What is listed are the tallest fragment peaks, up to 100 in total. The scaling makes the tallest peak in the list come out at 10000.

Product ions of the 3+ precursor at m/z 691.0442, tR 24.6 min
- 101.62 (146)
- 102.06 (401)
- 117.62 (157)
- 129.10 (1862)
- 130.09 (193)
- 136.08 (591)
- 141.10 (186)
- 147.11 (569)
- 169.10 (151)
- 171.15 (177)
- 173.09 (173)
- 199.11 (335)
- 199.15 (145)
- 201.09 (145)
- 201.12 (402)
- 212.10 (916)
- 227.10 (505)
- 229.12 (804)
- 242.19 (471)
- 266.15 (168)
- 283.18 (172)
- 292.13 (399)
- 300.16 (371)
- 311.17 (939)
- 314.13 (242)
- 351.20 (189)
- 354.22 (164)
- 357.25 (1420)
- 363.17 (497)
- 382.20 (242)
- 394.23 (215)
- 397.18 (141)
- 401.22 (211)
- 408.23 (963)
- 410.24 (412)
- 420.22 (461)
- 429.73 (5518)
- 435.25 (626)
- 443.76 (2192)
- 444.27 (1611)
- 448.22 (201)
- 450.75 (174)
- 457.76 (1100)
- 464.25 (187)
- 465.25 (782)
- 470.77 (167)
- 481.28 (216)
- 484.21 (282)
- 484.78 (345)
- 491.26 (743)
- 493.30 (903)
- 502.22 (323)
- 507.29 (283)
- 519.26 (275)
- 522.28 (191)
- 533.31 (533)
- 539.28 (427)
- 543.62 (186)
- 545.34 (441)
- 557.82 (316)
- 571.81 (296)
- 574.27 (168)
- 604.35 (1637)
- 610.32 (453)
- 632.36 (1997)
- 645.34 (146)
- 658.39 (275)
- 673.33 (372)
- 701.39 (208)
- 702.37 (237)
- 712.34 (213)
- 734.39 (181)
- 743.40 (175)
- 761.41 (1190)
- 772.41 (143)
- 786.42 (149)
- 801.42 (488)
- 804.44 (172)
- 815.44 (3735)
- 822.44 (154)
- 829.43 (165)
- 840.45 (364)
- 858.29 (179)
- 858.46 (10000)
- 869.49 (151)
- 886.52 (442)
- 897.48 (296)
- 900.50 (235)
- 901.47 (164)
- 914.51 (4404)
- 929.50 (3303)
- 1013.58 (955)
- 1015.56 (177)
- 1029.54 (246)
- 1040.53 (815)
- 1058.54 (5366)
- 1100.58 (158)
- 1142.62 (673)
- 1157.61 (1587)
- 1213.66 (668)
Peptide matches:
- LKAGYAPNVVEAPESTSPLK [99%]
Modified residues: none
Chemical formula: C93H151N23O30
Precursor error: +5.3 ppm
Cleavages seen: 14 of 19
Species: Cellulophaga lytica
Precursor neutral mass: 2070.111 Da
Order taken from the database: L1-K2, A3-Y5, T16-S17, P18-L19
Assigned peaks: [(858.46, "y8"), (429.73, "y8++"), (1058.54, "y10"), (914.51, "b9"), (815.44, "b8"), (929.50, "y9"), (632.36, "y6"), (129.10, "y1-H2O"), (604.35, "b6"), (1157.61, "y11"), (357.25, "y3"), (761.41, "y7"), (457.76, "b9++"), (408.23, "b8++"), (1013.58, "b10"), (311.17, "int(PNV)"), (212.10, "int(PN)"), (1040.53, "y10-H2O"), (229.12, "int(VE)"), (465.25, "y9++"), (1142.62, "b11"), (1213.66, "b12"), (136.08, "imm. Y"), (147.11, "y1"), (533.31, "b5"), (227.10, "int(PE)"), (363.17, "int(AGYA)"), (242.19, "b2"), (420.22, "int(KAGY)"), (610.32, "int(PNVVEA)"), (886.52, "a9"), (545.34, "y5"), (539.28, "int(PNVVE)"), (410.24, "int(PNVV)"), (201.12, "int(VE-CO)"), (102.06, "imm. E"), (292.13, "int(AGY)"), (300.16, "int(VEA)"), (840.45, "y8-H2O"), (199.11, "int(PE-CO)"), (502.22, "int(PESTS)"), (897.48, "b9-NH3"), (571.81, "b11++"), (507.29, "b10++"), (314.13, "int(PES)"), (701.39, "b7"), (130.09, "y1-NH3"), (351.20, "b7++"), (141.10, "int(AP-CO)"), (734.39, "y14++"), (171.15, "int(VV-CO)"), (743.40, "y7-H2O"), (173.09, "int(EA-CO)"), (169.10, "int(AP)"), (199.15, "int(VV)"), (201.09, "int(EA)")]

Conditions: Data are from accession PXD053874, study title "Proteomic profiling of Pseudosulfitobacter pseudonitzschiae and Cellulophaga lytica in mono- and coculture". Organisms in this study: Cellulophaga lytica and Pseudosulfitobacter pseudonitzschiae. The sample: material: cells from agar colonies; medium: RMAR agar (1.2% agar). The protein sample was treated with trypsin for digestion. Instrument: Orbitrap Exploris 480; fragmentation: HCD.